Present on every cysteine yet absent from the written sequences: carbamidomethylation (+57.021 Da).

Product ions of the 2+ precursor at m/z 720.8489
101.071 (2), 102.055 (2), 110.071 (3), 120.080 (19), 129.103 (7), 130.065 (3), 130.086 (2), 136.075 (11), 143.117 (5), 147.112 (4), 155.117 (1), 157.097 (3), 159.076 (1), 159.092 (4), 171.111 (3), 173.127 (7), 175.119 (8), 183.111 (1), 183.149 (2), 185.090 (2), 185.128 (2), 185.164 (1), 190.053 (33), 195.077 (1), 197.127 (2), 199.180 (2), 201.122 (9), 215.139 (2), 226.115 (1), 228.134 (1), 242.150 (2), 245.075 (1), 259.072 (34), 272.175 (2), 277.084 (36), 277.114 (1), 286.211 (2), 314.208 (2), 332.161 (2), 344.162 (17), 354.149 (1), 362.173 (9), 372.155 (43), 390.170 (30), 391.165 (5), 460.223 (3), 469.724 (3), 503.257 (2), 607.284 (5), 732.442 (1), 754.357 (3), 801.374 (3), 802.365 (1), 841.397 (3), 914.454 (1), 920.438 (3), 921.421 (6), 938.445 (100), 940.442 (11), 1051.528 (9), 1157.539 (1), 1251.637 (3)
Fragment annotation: y1 175.12; y4 460.22; y5 607.28; y6 754.36; y7 841.40; y8 938.45; y8 2+ 469.72; y9 1051.53; y11 1251.64; b1 190.05; b2 277.08; b3 390.17; b4 503.26; y8-H2O 920.44; y8-NH3 921.42; b2-H2O 259.07; b3-H2O 372.16; a3 362.17; int. PS-CO 157.10; int. SL-CO 173.13; int. SL-H2O 183.11; int. PS 185.09; int. SL 201.12; int. SLI 314.21; int. PSF 332.16; imm. F 120.08
Candidate: [Acetyl]-M[Oxidation]SLIPSFFGNNR - almost certain
Mods: acetylation on the N-terminus and oxidation on M1
Calculated mass: 1439.6867 Da
Error: -2.4 ppm
Intensity explained: 77%
Neutral mass: 1439.683 Da

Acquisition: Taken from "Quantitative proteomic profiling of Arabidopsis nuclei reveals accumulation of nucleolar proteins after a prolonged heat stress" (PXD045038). The analysed material came from Arabidopsis thaliana. Sample conditions: strain: Col-0; material: seedling nuclei; time: 15-day-old seedlings; medium: MS medium with 1% sucrose; extract: nuclear protein extract. The protein sample was treated with trypsin for digestion. Acquisition instrument: Q Exactive Plus.